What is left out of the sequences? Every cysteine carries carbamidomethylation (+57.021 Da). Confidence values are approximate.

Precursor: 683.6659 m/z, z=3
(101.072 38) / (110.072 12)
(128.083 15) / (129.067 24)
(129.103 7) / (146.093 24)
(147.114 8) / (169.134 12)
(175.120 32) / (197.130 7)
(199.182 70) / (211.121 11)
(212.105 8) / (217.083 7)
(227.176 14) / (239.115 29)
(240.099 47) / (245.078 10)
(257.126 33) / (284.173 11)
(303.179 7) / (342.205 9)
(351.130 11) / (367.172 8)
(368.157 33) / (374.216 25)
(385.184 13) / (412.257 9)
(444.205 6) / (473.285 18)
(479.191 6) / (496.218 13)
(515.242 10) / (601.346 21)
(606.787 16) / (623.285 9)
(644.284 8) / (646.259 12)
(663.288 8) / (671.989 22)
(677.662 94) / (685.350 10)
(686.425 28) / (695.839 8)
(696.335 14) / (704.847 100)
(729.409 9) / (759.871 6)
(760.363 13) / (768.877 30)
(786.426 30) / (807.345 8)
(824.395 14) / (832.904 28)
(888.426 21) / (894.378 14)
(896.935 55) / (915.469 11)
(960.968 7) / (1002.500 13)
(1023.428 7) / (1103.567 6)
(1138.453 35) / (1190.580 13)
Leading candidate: no peptide assigned
Neutral mass: 2047.976 Da

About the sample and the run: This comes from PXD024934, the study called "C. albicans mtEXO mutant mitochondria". The sample was taken from Candida albicans. Experimental condition: material: isolated mitochondria; extract: FASP trypsin digest. Digestion protease: trypsin. MS instrument: LTQ Orbitrap Elite | fragmentation: HCD.